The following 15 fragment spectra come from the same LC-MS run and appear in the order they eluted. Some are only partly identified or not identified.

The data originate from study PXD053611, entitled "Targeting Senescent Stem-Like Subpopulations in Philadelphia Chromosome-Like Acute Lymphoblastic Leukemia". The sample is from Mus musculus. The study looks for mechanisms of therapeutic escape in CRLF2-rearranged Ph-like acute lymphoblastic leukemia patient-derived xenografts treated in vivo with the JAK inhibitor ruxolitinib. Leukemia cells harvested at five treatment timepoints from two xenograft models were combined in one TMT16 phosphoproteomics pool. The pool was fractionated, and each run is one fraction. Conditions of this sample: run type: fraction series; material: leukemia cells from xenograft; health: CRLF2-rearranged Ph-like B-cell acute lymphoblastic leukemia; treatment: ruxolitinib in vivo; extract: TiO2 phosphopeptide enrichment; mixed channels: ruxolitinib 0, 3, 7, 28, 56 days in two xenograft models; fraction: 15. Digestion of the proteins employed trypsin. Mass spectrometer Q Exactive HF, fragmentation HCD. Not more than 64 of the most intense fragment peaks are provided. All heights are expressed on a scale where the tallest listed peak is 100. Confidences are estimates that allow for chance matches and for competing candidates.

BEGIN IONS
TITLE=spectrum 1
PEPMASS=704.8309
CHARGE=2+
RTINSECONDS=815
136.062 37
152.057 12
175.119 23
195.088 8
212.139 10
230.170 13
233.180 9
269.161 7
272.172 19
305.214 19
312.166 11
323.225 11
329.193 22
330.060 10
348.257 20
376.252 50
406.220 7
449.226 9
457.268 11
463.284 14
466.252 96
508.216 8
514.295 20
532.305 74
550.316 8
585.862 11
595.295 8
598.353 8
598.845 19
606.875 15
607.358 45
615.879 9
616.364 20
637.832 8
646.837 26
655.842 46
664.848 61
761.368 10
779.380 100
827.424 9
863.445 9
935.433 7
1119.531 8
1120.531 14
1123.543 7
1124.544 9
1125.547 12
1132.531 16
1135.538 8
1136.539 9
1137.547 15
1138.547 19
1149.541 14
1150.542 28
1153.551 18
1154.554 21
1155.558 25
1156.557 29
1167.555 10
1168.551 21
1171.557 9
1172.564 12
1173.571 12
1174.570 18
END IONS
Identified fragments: 175.119 (y1), 272.172 (y2), 305.214 (whole tag), 312.166 (y3-NH3), 329.193 (y3), 827.424 (b5), 1135.538 (b9-H3PO4), 1136.539 (b9-H3PO4 iso1)
Match: [TMTpro]-GGT[Phospho]RAT[Phospho]AGPR isolated at M+1 [45%]

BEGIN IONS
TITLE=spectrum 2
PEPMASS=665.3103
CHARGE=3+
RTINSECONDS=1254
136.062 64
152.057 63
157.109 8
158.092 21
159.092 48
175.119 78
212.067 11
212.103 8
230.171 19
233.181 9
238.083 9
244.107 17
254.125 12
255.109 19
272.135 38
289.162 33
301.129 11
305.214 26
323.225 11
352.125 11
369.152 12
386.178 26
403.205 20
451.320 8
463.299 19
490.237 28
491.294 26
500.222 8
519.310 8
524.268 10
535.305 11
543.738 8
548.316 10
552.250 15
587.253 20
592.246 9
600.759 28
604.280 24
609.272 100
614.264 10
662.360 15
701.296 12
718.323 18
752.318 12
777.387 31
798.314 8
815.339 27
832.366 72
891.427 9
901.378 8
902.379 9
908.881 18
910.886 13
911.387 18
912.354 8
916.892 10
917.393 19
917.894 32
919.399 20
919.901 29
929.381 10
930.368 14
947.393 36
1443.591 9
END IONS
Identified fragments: 157.109 (y1-H2O), 158.092 (y1-NH3), 159.092 (imm W), 175.119 (y1), 272.135 (y2-NH3), 289.162 (y2), 305.214 (whole tag), 386.178 (y3-NH3), 403.205 (y3), 463.299 (a1), 490.237 (y4), 491.294 (b1), 500.222 (internal NN[Deamidated]NR), 524.268 (b6++), 543.738 (y9-NH3++), 548.316 (b2), 552.250 (y9++), 587.253 (y5-NH3), 600.759 (y10-NH3++), 604.280 (y5), 609.272 (y10++), 662.360 (b3), 701.296 (y6-NH3), 718.323 (y6), 752.318 (y13++), 777.387 (b4), 815.339 (y7-NH3), 832.366 (y7), 891.427 (b5), 929.381 (y8-H2O), 930.368 (y8-NH3), 947.393 (y8)
Match: [TMTpro]-WGNN[Deamidated]NRDNNNSNNR [98%]
Protein's organism: Mus musculus

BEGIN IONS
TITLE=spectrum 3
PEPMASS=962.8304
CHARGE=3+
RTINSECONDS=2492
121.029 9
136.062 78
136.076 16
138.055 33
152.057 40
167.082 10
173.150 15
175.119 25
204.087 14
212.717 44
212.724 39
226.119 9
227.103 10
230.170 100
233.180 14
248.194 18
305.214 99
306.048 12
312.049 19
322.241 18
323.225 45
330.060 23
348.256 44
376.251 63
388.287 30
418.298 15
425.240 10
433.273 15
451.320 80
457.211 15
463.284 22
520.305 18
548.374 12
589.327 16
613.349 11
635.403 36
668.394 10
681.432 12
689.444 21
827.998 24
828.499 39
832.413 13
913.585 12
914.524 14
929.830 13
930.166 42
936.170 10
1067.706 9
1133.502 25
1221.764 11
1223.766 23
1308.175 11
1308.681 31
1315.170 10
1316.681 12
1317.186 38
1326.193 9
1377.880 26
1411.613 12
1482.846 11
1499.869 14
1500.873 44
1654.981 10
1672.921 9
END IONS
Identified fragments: 136.076 (imm Y), 305.214 (whole tag), 348.256 (a1), 376.251 (b1), 451.320 (y1), 463.284 (b2), 520.305 (b3), 589.327 (b4-H3PO4), 635.403 (y3), 689.444 (y7++), 827.998 (y9++), 828.499 (y9++ iso1), 832.413 (b6-H3PO4), 929.830 (prec-H3PO4+++), 930.166 (prec-H3PO4+++ iso1), 1067.706 (y4), 1133.502 (b9-H3PO4), 1377.880 (y7), 1654.981 (y9)
Match: [TMTpro]-ASGS[Phospho]ENEGDYNPGRK[TMTpro]PSK[TMTpro] isolated at M+1 [95%]
Protein's organism: Mus musculus

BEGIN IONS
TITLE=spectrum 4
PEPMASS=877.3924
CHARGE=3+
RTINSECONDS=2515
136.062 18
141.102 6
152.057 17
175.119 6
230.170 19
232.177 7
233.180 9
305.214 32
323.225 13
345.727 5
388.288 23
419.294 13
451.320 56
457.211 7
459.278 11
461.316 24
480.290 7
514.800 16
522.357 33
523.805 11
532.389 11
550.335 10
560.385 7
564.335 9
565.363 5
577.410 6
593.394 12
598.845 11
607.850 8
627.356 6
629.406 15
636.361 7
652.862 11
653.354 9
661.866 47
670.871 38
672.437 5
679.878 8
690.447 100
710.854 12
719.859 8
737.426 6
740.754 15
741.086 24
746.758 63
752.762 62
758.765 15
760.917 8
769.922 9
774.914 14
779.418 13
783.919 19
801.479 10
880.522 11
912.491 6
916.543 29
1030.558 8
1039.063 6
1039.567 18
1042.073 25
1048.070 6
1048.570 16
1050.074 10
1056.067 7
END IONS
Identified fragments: 305.214 (whole tag), 345.727 (y4++), 451.320 (y1), 461.316 (b1), 480.290 (b6-H3PO4++), 522.357 (y2), 532.389 (a2), 560.385 (b2), 593.394 (y3), 629.406 (b3-H3PO4), 672.437 (y4-H2O), 690.447 (y4), 801.479 (y5-H2O), 916.543 (y6)
Match: [TMTpro]-RVS[Phospho]SSRS[Phospho]VS[Phospho]GS[Phospho]PEPAAK[TMTpro] [35%] or [TMTpro]-RVSS[Phospho]SRS[Phospho]VS[Phospho]GS[Phospho]PEPAAK[TMTpro] [20%] or [TMTpro]-RVSSS[Phospho]RS[Phospho]VS[Phospho]GS[Phospho]PEPAAK[TMTpro] [15%]
Same sequence; the site is what is uncertain.

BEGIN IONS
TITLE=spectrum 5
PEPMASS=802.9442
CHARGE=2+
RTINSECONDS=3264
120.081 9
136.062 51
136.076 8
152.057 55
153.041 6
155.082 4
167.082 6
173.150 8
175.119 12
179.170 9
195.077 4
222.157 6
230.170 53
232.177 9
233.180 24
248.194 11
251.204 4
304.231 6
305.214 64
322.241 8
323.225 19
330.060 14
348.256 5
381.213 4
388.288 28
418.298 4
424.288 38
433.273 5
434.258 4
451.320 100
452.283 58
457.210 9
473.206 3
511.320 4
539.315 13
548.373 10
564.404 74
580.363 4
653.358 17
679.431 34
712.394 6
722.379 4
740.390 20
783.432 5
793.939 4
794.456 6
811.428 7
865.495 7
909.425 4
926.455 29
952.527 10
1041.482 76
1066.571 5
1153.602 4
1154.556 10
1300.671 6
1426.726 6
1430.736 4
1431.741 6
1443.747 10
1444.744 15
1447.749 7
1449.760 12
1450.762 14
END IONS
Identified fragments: 120.081 (imm F), 305.214 (whole tag), 424.288 (a1), 451.320 (y1), 452.283 (b1), 511.320 (a2), 539.315 (b2), 564.404 (y2), 653.358 (b3), 679.431 (y3), 712.394 (a4), 722.379 (b4-H2O), 740.390 (b4), 783.432 (a5), 793.939 (prec-H2O++), 794.456 (y4), 811.428 (b5), 865.495 (y5), 909.425 (b6-NH3), 926.455 (b6), 952.527 (y6), 1041.482 (b7), 1066.571 (y7), 1153.602 (y8), 1154.556 (b8)
Match: [TMTpro]-FSNSADDIK[TMTpro] [99%]
Protein's organism: Mus musculus; Cleavage: one end was not made by the enzyme

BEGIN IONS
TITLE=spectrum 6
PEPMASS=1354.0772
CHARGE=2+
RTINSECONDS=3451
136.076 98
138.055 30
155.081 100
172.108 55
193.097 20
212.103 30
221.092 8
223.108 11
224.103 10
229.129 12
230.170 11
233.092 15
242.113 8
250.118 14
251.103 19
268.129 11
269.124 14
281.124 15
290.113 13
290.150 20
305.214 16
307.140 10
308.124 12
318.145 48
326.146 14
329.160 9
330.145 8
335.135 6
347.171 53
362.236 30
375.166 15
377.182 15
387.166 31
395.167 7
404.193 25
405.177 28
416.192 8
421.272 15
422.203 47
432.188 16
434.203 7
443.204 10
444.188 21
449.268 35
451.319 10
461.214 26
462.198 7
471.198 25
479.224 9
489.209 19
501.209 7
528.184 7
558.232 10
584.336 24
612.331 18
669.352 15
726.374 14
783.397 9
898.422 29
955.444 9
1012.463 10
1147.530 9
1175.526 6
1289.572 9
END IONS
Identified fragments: 136.076 (imm Y), 212.103 (internal GGP), 251.103 (y2-H2O), 269.124 (internal GGGP), 305.214 (whole tag), 308.124 (y3-H2O), 318.145 (internal PGY), 335.135 (internal GYN), 362.236 (b1), 375.166 (internal GPGY), 405.177 (y4-H2O), 421.272 (a2), 449.268 (b2), 462.198 (y5-H2O), 584.336 (a3), 612.331 (b3), 669.352 (b4), 726.374 (b5), 783.397 (b6), 898.422 (b7), 955.444 (b8), 1012.463 (b9), 1147.530 (a10), 1175.526 (b10), 1289.572 (b11)
Match: [TMTpro]-GSYGGGDGGYNGFGGDGGNYGGGPGYS [85%]
Cleavage: one end was not made by the enzyme

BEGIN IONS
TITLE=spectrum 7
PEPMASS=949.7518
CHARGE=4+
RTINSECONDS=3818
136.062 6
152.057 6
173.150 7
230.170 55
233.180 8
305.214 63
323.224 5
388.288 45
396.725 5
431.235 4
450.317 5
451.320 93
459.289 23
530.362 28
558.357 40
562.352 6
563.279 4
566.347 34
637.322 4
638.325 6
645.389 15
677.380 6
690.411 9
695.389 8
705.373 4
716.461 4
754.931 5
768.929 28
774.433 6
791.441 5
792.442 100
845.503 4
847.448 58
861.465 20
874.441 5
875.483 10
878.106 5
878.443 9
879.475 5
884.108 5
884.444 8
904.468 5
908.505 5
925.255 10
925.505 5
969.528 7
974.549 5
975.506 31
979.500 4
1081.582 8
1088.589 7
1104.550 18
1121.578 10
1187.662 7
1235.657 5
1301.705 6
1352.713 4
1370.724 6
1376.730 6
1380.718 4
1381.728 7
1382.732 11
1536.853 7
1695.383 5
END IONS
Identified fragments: 305.214 (whole tag), 396.725 (y4++), 431.235 (y5-H3PO4++), 451.320 (y1), 459.289 (b2), 530.362 (a3), 558.357 (b3), 562.352 (internal EK[TMTpro]), 566.347 (y2), 645.389 (b4), 677.380 (y3-H2O), 690.411 (internal GAEK[TMTpro]), 695.389 (y3), 716.461 (internal K[TMTpro]PSV), 768.929 (b10++), 774.433 (y4-H2O), 792.442 (y4), 845.503 (internal PSVK[TMTpro]E), 847.448 (b6), 861.465 (y5-H3PO4), 875.483 (b17+++), 904.468 (b7), 908.505 (b18+++), 925.255 (prec-H3PO4++++), 925.505 (prec-H3PO4++++ iso1), 974.549 (internal PSVK[TMTpro]EE), 975.506 (b8), 1081.582 (y14-H3PO4++), 1104.550 (b9), 1536.853 (b10)
Match: [TMTpro]-PGVSSDGAEK[TMTpro]PSVK[TMTpro]EENVNS[Phospho]PEDK[TMTpro] [75%] or [TMTpro]-PGVSSDGAEK[TMTpro]PS[Phospho]VK[TMTpro]EENVNSPEDK[TMTpro] [25%]
Same sequence; the site is what is uncertain.
Protein's organism: Mus musculus

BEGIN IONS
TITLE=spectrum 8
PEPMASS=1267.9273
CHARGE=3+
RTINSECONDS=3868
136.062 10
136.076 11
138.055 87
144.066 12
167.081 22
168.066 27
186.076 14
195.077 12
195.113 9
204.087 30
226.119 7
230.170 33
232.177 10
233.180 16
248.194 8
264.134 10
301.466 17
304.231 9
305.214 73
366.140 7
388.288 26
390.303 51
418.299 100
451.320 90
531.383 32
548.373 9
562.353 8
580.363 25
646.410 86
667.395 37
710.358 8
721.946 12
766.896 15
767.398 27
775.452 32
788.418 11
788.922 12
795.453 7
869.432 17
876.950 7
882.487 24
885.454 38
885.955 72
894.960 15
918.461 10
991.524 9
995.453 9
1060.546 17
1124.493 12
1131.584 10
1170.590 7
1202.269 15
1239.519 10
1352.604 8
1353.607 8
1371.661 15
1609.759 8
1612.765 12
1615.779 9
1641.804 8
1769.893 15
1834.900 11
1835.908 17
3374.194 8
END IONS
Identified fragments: 195.113 (internal PP), 305.214 (whole tag), 390.303 (a1), 418.299 (b1), 451.320 (y1), 531.383 (b2), 562.353 (y2-H2O), 580.363 (y2), 646.410 (b3), 667.395 (y3), 766.896 (b12-H3PO4++), 767.398 (b12-H3PO4++ iso1), 775.452 (b4), 795.453 (y4), 869.432 (y14++), 882.487 (y5), 991.524 (b6), 1060.546 (b7-H3PO4), 1131.584 (b8-H3PO4), 1170.590 (y8), 1371.661 (y10), 1612.765 (b12-H2O), 1834.900 (y15), 1835.908 (y15 iso1)
Match: [TMTpro]-LLDESES[Phospho]AASSRAPS[Phospho]PPPTASNSSNSQSEK[TMTpro] isolated at M+2 [75%] or [TMTpro]-LLDESESAAS[Phospho]SRAPS[Phospho]PPPTASNSSNSQSEK[TMTpro] isolated at M+2 [15%]
Same sequence; the site is what is uncertain.
Protein's organism: Mus musculus

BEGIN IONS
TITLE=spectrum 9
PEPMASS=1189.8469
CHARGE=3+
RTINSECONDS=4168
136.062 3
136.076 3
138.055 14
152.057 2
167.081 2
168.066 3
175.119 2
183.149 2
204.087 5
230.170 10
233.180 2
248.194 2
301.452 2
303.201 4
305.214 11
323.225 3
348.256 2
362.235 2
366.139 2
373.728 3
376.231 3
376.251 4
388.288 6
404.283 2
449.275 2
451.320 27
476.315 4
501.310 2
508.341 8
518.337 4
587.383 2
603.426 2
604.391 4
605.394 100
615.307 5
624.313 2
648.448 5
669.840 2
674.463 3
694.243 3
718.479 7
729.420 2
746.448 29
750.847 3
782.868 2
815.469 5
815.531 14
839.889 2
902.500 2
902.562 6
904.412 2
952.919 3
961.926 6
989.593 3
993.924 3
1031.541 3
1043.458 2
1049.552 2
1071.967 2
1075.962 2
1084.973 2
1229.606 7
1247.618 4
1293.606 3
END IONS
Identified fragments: 136.076 (imm Y), 303.201 (y3++), 305.214 (whole tag), 362.235 (b1), 373.728 (b4++), 451.320 (y1), 501.310 (b2-NH3), 508.341 (y2), 518.337 (b2), 587.383 (y3-H2O), 603.426 (a3), 605.394 (y3), 718.479 (y4), 729.420 (b4-NH3), 746.448 (b4), 815.469 (b5-H2O), 815.531 (y5), 902.500 (b6-H2O), 902.562 (y6), 989.593 (y7), 1031.541 (b7-H2O), 1049.552 (b7), 1247.618 (b9-CH4SO), 1293.606 (b9-H2O)
Match: [TMTpro]-GRLDSSEM[Oxidation]DHSENEDY[Phospho]T[Phospho]MSSPLPGK[TMTpro] isolated at M+1 [15%] or [TMTpro]-GRLDS[Phospho]SEM[Oxidation]DHS[Phospho]ENEDYTMSSPLPGK[TMTpro] isolated at M+1 [10%] or [TMTpro]-GRLDSSEM[Oxidation]DHS[Phospho]ENEDY[Phospho]TMSSPLPGK[TMTpro] isolated at M+1 [10%] or [TMTpro]-GRLDSSEM[Oxidation]DHS[Phospho]ENEDYT[Phospho]MSSPLPGK[TMTpro] isolated at M+1 [10%]
Same sequence; the site is what is uncertain.

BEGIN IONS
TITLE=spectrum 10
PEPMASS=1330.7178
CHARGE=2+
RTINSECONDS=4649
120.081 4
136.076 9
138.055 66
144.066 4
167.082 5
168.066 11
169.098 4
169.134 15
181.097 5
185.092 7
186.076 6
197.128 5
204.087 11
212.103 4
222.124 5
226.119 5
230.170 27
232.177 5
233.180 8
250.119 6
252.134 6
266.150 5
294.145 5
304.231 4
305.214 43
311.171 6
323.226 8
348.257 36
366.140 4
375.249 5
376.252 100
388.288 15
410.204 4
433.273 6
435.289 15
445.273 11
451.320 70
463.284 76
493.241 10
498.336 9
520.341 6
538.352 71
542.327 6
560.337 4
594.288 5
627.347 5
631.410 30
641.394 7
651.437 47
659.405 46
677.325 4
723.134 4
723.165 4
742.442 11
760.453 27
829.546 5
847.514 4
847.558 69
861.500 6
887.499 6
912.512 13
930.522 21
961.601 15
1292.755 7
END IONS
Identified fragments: 167.082 (internal SP-H2O), 169.134 (internal PV-CO), 185.092 (internal SP), 197.128 (internal PV), 212.103 (internal NP), 305.214 (whole tag), 311.171 (internal NPV), 348.257 (a1), 376.252 (b1), 435.289 (a2), 445.273 (b2-H2O), 451.320 (y1), 463.284 (b2), 520.341 (y2-H2O), 538.352 (y2), 542.327 (b3-H2O), 560.337 (b3), 631.410 (a4), 641.394 (b4-H2O), 651.437 (y3), 659.405 (b4), 742.442 (b5-H2O), 760.453 (b5), 829.546 (y5-H2O), 847.558 (y5), 861.500 (b6), 930.522 (b7-H3PO4), 961.601 (y6)
Match: [TMTpro]-ASPVTTS[Phospho]PTAATTQNPVLSK[TMTpro] isolated at M+1 [90%]
Protein's organism: Mus musculus

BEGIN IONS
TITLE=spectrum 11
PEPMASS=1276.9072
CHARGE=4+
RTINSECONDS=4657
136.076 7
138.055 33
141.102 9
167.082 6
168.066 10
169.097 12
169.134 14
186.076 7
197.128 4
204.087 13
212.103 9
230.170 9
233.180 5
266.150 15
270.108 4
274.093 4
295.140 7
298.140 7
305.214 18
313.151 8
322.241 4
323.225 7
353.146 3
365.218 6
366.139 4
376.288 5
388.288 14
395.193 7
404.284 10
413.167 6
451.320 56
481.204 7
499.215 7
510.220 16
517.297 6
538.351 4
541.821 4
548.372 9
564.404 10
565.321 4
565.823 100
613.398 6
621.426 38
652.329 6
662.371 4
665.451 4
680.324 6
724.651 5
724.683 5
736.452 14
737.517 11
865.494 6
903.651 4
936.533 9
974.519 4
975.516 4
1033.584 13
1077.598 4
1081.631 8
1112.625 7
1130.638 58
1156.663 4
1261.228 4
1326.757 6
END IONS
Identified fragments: none
Match: no peptide assigned

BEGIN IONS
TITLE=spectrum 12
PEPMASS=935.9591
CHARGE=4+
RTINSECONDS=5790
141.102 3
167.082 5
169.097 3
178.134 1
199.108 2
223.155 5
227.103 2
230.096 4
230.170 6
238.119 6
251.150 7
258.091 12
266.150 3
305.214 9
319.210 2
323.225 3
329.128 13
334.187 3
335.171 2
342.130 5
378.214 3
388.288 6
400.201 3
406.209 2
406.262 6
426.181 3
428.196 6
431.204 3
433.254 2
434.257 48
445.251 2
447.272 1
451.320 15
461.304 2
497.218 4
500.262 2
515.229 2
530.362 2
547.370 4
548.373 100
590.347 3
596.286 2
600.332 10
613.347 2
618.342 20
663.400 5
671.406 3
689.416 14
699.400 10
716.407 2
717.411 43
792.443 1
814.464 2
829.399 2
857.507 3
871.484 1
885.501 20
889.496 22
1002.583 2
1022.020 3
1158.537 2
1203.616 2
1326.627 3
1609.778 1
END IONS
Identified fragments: 141.102 (internal PA-CO), 169.097 (internal PA), 199.108 (internal PE-CO), 223.155 (internal HL-CO), 227.103 (internal PE), 230.096 (internal PC[Carbamidomethyl]-CO), 251.150 (internal HL), 258.091 (internal PC[Carbamidomethyl]), 266.150 (internal PAP), 305.214 (whole tag), 329.128 (internal APC[Carbamidomethyl]), 334.187 (internal PVH), 342.130 (internal PED), 406.262 (a1), 426.181 (internal PAPC[Carbamidomethyl]), 428.196 (internal PC[Carbamidomethyl]AV), 434.257 (b1), 445.251 (y5++), 447.272 (internal PVHL), 451.320 (y1), 497.218 (internal PAPC[Carbamidomethyl]A), 515.229 (internal PC[Carbamidomethyl]AVS), 530.362 (y2-H2O), 548.373 (y2), 590.347 (a3), 596.286 (internal PAPC[Carbamidomethyl]AV), 600.332 (b3-H2O), 618.342 (b3), 663.400 (y3), 689.416 (a4), 699.400 (b4-H2O), 717.411 (b4), 792.443 (y4), 814.464 (b5), 857.507 (a6), 871.484 (y5-H2O), 885.501 (b6), 889.496 (y5), 1002.583 (y6), 1022.020 (b17-H3PO4++)
Match: [TMTpro]-EPSVPAPC[Carbamidomethyl]AVSAAFERS[Phospho]PS[Phospho]PVHLPEDPK[TMTpro] isolated at M+1 [65%] or [TMTpro]-EPSVPAPC[Carbamidomethyl]AVS[Phospho]AAFERSPS[Phospho]PVHLPEDPK[TMTpro] isolated at M+1 [15%] or [TMTpro]-EPSVPAPC[Carbamidomethyl]AVS[Phospho]AAFERS[Phospho]PSPVHLPEDPK[TMTpro] isolated at M+1 [10%]
Same sequence; the site is what is uncertain.
Protein's organism: Mus musculus

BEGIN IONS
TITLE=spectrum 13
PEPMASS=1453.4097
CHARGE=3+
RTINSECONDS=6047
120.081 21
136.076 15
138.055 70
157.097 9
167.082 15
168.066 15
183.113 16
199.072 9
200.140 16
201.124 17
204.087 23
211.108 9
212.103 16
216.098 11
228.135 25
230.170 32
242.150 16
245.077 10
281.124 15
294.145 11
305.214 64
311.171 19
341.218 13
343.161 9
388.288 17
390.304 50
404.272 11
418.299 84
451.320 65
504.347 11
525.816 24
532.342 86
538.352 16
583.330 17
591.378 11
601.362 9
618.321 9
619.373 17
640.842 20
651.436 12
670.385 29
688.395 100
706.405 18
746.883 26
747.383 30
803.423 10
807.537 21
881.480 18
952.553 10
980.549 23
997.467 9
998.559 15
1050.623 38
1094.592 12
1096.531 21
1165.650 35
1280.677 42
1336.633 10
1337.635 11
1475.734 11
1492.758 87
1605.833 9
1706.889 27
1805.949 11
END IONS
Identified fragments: 157.097 (internal GV), 183.113 (internal VT-H2O), 200.140 (internal LN-CO), 201.124 (internal VT), 212.103 (internal PN), 216.098 (internal NT), 228.135 (internal LN), 242.150 (internal IQ), 245.077 (internal ED), 305.214 (whole tag), 311.171 (internal PNV), 341.218 (internal LNI), 343.161 (internal DLN), 390.304 (a1), 404.272 (y4++), 418.299 (b1), 451.320 (y1), 504.347 (a2), 525.816 (y6++), 532.342 (b2), 538.352 (y2), 583.330 (y7++), 591.378 (a3), 601.362 (b3-H2O), 619.373 (b3), 640.842 (y8++), 651.436 (y3), 688.395 (b4-H3PO4), 746.883 (y10++), 747.383 (y10++ iso1), 803.423 (y11++), 807.537 (y4), 997.467 (b6), 998.559 (b7-H3PO4), 1050.623 (y6), 1096.531 (b7), 1165.650 (y7), 1280.677 (y8), 1475.734 (y10-NH3), 1492.758 (y10), 1605.833 (y11), 1706.889 (y12), 1805.949 (y13)
Match: [TMTpro]-INSS[Phospho]PNVNTTASGVEDLNIIQVTIPDDDNERLSK[TMTpro] isolated at M+1 [95%]
Protein's organism: Mus musculus

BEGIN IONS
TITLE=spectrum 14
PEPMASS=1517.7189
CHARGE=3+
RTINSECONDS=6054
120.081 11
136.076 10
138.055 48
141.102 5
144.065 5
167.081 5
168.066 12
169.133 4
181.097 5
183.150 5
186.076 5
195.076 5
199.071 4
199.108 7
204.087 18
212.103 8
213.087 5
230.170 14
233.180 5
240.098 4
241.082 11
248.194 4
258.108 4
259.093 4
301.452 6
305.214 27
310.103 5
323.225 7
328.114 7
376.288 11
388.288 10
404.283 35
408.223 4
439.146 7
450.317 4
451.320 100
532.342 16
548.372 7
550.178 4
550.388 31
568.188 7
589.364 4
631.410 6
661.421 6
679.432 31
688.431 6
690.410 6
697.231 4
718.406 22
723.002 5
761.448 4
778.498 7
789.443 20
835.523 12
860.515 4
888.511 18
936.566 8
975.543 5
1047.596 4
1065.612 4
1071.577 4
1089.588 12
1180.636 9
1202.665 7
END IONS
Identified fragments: 181.097 (internal TP-H2O), 199.108 (internal TP), 240.098 (internal QE-H2O), 241.082 (internal EE-H2O), 258.108 (internal QE), 259.093 (internal EE), 305.214 (whole tag), 376.288 (a1), 404.283 (b1), 451.320 (y1), 532.342 (b2), 550.388 (y2), 589.364 (b3), 661.421 (y3-H2O), 679.432 (y3), 690.410 (a4), 718.406 (b4), 761.448 (a5), 778.498 (y4), 789.443 (b5), 835.523 (y5), 860.515 (a6), 888.511 (b6), 936.566 (y6), 975.543 (b7), 1047.596 (y7-H2O), 1065.612 (y7), 1071.577 (b8-H2O), 1089.588 (b8), 1180.636 (y8), 1202.665 (b9)
Match: [TMTpro]-VQGEAVSNIQEN[Deamidated]TQTPTVQEES[Phospho]EEEEVDETGVEVK[TMTpro] isolated at M+1 [25%] or [TMTpro]-VQGEAVSNIQENTQT[Phospho]PTVQEESEEEEVDETGVEVK[TMTpro] isolated at M+2 [25%] or [TMTpro]-VQGEAVSNIQENTQTPTVQEES[Phospho]EEEEVDETGVEVK[TMTpro] isolated at M+2 [10%] or [TMTpro]-VQGEAVSNIQENTQ[Deamidated]TPTVQEES[Phospho]EEEEVDETGVEVK[TMTpro] isolated at M+1 [5%]

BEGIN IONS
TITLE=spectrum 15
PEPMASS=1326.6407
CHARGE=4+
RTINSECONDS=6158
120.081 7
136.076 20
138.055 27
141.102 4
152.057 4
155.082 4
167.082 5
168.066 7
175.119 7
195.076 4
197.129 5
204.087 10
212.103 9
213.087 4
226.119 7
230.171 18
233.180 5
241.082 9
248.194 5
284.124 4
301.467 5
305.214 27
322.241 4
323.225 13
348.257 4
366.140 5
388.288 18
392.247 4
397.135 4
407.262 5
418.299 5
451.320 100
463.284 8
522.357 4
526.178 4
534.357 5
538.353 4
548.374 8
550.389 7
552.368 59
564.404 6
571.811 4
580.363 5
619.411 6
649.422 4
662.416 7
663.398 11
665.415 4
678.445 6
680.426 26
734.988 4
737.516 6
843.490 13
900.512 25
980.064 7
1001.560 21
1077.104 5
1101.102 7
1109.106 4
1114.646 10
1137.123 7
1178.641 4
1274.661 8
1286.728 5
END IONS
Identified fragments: 136.076 (imm Y), 305.214 (whole tag), 451.320 (y1), 534.357 (y2-H2O), 552.368 (y2), 662.416 (y3-H2O), 663.398 (y3-NH3), 678.445 (b4++), 680.426 (y3), 734.988 (b5++), 737.516 (b1), 843.490 (y4), 900.512 (y5), 1001.560 (y6), 1101.102 (b11++), 1114.646 (y7), 1274.661 (b14++), 1286.728 (y9)
Match: [TMTpro]-K[TMTpro]K[TMTpro]GELMENDQDAM[Oxidation]EYS[Phospho]S[Phospho]EEEEVDLQTALTGYQTK[TMTpro] isolated at M+1 [35%] or [TMTpro]-K[TMTpro]K[TMTpro]GELM[Oxidation]ENDQDAMEY[Phospho]S[Phospho]SEEEEVDLQTALTGYQTK[TMTpro] isolated at M+1 [15%] or [TMTpro]-K[TMTpro]K[TMTpro]GELMENDQDAM[Oxidation]EY[Phospho]SS[Phospho]EEEEVDLQTALTGYQTK[TMTpro] isolated at M+1 [15%] or [TMTpro]-K[TMTpro]K[TMTpro]GELMENDQDAM[Oxidation]EY[Phospho]S[Phospho]SEEEEVDLQTALTGYQTK[TMTpro] isolated at M+1 [15%]
Same sequence; the site is what is uncertain.
Protein's organism: Mus musculus